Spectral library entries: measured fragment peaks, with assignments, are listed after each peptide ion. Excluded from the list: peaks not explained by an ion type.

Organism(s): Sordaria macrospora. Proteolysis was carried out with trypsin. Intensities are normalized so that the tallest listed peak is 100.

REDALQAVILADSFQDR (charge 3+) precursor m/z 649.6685
143.118 2 internal AV-CO
157.134 3 internal AL-CO
171.112 1 internal AV
175.119 20 y1
185.128 2 internal AL
185.165 2 internal VI-CO
199.180 6 internal IL-CO
213.159 1 internal VI
227.176 2 internal IL
290.146 2 y2
293.153 3 b5^2+
357.182 16 b6^2+
392.700 29 b7^2+
401.178 6 b3
418.205 6 y3
442.234 16 b8^2+
472.214 13 b4
498.778 4 b9^2+
565.273 11 y4
585.299 19 b5
652.304 47 y5
713.356 35 b6
756.396 13 b14-H2O^2+
767.332 62 y6
784.395 100 b7
820.355 3 y7-H2O
838.368 95 y7
855.466 20 a8
883.463 96 b8
933.435 3 y8-H2O
951.454 66 y8
968.548 13 a9
996.546 54 b9
1047.501 2 y9-NH3
1064.537 42 y9
1109.635 2 b10
1163.605 7 y10
1234.644 3 y11
Posterior probability: 99%

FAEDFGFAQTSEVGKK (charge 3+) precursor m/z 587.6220
129.103 33 y1-H2O
130.087 8 y1-NH3
147.113 17 y1
173.092 6 internal AE-CO
177.103 7 internal FG-CO
186.123 13 internal GK
191.118 100 a2
199.071 5 internal SE-H2O
200.103 9 internal AQ
201.087 9 internal AE
205.097 10 internal FG
217.082 6 internal SE
219.113 50 b2
227.066 6 internal ED-H2O
235.108 23 internal DF-CO
245.077 13 internal ED
263.103 5 internal DF
275.207 6 y2
276.134 5 internal GFA
316.115 16 internal AED
320.124 11 internal DFG
332.230 26 y3
348.156 6 b3
352.165 13 internal FGF
431.297 22 y4
463.183 10 b4
560.339 11 y5
576.305 9 y11^2+
647.373 34 y6
649.839 15 y12^2+
667.271 16 b6
707.353 8 y13^2+
748.419 68 y7
762.865 6 y14-H2O^2+
771.871 8 y14^2+
807.391 7 y15^2+
814.343 7 b7
858.463 8 y8-H2O
859.451 25 y8-NH3
876.480 42 y8
929.505 8 y9-H2O
930.488 4 y9-NH3
947.515 90 y9
1094.586 20 y10
1151.602 43 y11
Posterior probability: 99%